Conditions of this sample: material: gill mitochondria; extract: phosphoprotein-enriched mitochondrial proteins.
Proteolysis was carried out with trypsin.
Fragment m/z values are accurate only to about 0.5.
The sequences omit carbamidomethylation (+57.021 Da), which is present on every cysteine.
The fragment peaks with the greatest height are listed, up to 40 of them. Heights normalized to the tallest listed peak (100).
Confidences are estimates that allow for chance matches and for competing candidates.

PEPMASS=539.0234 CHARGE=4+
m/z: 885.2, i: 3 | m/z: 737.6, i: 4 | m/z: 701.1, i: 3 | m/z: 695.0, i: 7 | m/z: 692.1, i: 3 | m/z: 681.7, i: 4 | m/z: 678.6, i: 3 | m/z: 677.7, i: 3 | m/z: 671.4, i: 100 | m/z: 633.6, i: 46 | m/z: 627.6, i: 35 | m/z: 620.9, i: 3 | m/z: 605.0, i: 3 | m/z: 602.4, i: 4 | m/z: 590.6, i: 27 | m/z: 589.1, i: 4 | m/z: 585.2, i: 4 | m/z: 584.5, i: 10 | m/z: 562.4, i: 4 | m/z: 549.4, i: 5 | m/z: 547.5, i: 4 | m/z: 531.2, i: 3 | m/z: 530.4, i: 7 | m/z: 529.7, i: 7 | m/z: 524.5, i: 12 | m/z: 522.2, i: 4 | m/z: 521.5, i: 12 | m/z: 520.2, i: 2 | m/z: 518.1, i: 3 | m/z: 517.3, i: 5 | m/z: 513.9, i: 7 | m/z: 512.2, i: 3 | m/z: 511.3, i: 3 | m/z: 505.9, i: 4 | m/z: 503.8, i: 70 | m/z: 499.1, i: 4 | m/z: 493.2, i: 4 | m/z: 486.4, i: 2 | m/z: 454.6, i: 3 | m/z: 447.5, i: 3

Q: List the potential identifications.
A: AALEEYDEFLKELPDSKR (secure, 99%)

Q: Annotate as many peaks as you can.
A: 584.5 y14-H2O+++ or y5-H2O+, 590.6 y14+++, 602.4 y5+, 633.6 y15+++, 671.4 y16+++

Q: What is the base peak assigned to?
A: Ion: y16+++. m/z: 671.4. Corresponds to the last 16 residues (LEEYDEFLKELPDSKR), charge 3+.

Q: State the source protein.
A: MIEAP domain-containing protein (CGI_10019836, K1RLL7), residues 77 to 94.

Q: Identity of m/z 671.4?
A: The signal at m/z 671.4 is annotated y16+++: the last 16 residues (LEEYDEFLKELPDSKR), charge 3+.